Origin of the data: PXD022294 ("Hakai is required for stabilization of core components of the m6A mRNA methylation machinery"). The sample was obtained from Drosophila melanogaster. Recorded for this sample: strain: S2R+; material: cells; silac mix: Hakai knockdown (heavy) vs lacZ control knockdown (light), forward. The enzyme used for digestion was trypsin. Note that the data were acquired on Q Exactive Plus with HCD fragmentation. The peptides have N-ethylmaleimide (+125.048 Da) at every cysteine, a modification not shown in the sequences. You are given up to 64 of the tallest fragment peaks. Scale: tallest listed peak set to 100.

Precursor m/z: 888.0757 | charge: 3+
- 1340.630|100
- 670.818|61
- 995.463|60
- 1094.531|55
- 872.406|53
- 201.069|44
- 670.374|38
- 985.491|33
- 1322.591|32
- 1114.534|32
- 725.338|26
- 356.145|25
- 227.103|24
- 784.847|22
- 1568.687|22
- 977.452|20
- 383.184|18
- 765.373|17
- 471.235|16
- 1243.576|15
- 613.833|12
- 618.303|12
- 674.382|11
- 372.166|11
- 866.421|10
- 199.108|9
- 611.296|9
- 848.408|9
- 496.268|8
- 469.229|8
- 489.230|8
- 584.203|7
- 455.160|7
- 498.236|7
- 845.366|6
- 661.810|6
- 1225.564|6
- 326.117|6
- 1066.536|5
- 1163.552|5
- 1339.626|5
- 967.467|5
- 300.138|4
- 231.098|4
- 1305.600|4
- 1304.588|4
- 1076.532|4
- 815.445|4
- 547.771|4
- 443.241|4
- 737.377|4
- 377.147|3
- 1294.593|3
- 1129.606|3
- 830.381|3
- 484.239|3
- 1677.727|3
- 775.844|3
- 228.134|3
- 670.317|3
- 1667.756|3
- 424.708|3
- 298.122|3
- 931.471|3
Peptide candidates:
* YAHVFFTEVCPEELFNDLCK(+8) [99%]
Chemical formula: C117[13C]6H172N24[15N]2O36S2
Intensity explained: 84%
Backbone bonds with an ion: 16 of 19
Measured neutral mass: 2661.205 Da
Residues the ladder does not order: Y1-H3, C19-K20
Explained peaks: {"int PE-CO": 199.11, "int PE": 227.10, "int TE": 231.10, "int CP-CO": 298.12, "int CP": 326.12, "int PEE": 356.15, "b3": 372.17, "int FND": 377.15, "y2": 383.18, "b7-H2O(2+)": 424.71, "a4": 443.24, "int CPE": 455.16, "int PEEL": 469.23, "b4": 471.24, "b8-H2O(2+)": 489.23, "y3": 496.27, "b8(2+)": 498.24, "b9(2+)": 547.77, "int CPEE": 584.20, "y4": 611.30, "b5": 618.30, "y10(2+)": 670.82, "y5": 725.34, "a6": 737.38, "b6": 765.37, "y11-H2O(2+)": 775.84, "y11(2+)": 784.85, "b7-H2O": 848.41, "b7": 866.42, "y6": 872.41, "a8": 967.47, "b8-H2O": 977.45, "y7": 985.49, "b8": 995.46, "a9": 1066.54, "b9": 1094.53, "y8": 1114.53, "y9-H2O": 1225.56, "y9": 1243.58, "a10": 1294.59, "b10-H2O": 1304.59, "b10-H2O isotope": 1305.60, "b10": 1322.59, "y10": 1340.63, "y11": 1568.69, "y12": 1667.76, "b13": 1677.73}